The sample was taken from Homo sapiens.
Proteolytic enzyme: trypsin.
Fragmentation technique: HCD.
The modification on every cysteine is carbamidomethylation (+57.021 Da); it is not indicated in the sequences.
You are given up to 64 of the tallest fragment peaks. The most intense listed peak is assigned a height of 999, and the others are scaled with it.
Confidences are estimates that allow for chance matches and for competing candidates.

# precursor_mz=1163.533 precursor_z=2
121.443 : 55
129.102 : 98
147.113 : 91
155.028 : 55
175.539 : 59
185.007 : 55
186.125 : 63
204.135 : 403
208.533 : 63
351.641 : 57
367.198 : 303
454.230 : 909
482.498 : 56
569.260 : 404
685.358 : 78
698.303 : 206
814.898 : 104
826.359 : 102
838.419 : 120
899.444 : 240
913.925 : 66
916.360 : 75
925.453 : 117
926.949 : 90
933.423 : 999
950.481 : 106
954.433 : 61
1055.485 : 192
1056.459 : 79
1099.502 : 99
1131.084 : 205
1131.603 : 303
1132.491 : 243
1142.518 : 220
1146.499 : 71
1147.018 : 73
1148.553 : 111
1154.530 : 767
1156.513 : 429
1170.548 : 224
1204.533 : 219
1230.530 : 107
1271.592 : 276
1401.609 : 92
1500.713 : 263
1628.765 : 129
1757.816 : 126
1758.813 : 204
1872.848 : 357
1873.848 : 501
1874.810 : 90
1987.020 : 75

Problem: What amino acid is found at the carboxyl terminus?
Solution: Lysine, written K.

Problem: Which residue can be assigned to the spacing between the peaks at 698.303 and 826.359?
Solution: That is a gap of 128.056, so it matches glutamine (Q) (residue mass 128.059).

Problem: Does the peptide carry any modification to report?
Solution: Yes. Modification entry: deamidation on N18.

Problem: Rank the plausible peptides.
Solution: RGFLGSGYSSSATTQQEN[Deamidated]SYGK
Est. probability: 99%

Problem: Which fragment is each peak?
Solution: y_1-H2O at 129.102; y_1 at 147.113; y_2-H2O at 186.125; y_2 at 204.135; y_3 at 367.198; y_4 at 454.230; y_5 at 569.260; y_6 at 698.303; b_16++ at 814.898; y_7 at 826.359; b_8 at 838.419; b_9 at 925.453; y_8 at 954.433; b_11 at 1099.502; precursor-H2O++ at 1154.530; y_10 at 1156.513; b_12 at 1170.548; b_13 at 1271.592; y_13 at 1401.609; b_15 at 1500.713; b_16 at 1628.765; b_17 at 1757.816; b_17 isotope at 1758.813; b_18 at 1872.848; b_18 isotope at 1873.848

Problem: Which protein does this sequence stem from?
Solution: Synemin (SYNM, O15061), residues 396 to 417.

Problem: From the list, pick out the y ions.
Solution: y1, y2, y3, y4, y5, y6, y7, y8, y10 and y13.

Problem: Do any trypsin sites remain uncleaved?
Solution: 1 (after R1).